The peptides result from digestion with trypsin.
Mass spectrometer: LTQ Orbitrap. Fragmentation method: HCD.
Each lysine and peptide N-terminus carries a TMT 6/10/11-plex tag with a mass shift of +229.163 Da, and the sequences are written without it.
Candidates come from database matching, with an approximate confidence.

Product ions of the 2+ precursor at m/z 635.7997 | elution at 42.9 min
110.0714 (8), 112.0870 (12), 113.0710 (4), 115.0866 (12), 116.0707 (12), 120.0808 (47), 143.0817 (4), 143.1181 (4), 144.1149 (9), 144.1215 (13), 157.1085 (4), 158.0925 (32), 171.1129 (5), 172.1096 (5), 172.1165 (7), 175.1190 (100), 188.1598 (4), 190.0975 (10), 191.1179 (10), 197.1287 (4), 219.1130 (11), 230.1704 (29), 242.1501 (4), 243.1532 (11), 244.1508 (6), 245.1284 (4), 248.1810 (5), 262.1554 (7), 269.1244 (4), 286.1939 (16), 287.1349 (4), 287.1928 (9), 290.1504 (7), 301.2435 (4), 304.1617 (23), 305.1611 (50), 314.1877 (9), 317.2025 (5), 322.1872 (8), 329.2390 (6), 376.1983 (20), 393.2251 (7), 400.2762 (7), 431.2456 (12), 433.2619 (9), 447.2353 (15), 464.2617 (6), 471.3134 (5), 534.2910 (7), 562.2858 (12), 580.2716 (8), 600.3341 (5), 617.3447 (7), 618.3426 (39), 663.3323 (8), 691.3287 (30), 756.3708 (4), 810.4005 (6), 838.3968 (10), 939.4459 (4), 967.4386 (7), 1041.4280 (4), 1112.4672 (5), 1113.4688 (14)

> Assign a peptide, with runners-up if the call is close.
SNMEFEER
Confidence: 99%

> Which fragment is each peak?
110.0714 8 ?
112.0870 12 imm(R-NH3)
113.0710 4 ?
115.0866 12 ?
116.0707 12 ?
120.0808 47 imm(F)
143.0817 4 ?
143.1181 4 ?
144.1149 9 ?
144.1215 13 ?
157.1085 4 y1-H2O
158.0925 32 y1-NH3
171.1129 5 ?
172.1096 5 ?
172.1165 7 ?
175.1190 100 y1
188.1598 4 ?
190.0975 10 ?
191.1179 10 ?
197.1287 4 ?
219.1130 11 ?
230.1704 29 whole tag
242.1501 4 ?
243.1532 11 ?
244.1508 6 ?
245.1284 4 ?
248.1810 5 ?
262.1554 7 ?
269.1244 4 ?
286.1939 16 ?
287.1349 4 y2-NH3
287.1928 9 ?
290.1504 7 ?
301.2435 4 ?
304.1617 23 y2
305.1611 50 ?
314.1877 9 ?
317.2025 5 b1
322.1872 8 ?
329.2390 6 ?
376.1983 20 ?
393.2251 7 ?
400.2762 7 ?
431.2456 12 b2
433.2619 9 ?
447.2353 15 ?
464.2617 6 ?
471.3134 5 ?
534.2910 7 a3
562.2858 12 b3
580.2716 8 y4
600.3341 5 ?
617.3447 7 ?
618.3426 39 ?
663.3323 8 a4
691.3287 30 b4
756.3708 4 ?
810.4005 6 a5
838.3968 10 b5
939.4459 4 a6
967.4386 7 b6
1041.4280 4 ?
1112.4672 5 ?
1113.4688 14 ?